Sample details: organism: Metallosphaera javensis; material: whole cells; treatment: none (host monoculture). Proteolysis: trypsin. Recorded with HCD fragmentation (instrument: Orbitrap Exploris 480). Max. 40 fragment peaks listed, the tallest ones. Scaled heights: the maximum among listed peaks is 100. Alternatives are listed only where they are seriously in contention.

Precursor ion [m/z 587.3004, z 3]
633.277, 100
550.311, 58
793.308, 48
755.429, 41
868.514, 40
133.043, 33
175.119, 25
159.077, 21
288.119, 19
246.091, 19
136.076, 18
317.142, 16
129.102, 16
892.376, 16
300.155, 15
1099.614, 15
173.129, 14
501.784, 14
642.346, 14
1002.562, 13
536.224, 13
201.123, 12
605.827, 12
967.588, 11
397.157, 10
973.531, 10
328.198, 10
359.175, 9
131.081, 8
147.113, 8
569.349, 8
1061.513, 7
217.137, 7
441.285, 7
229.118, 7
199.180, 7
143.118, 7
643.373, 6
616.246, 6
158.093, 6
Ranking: unassigned
Neutral mass: 1758.879 Da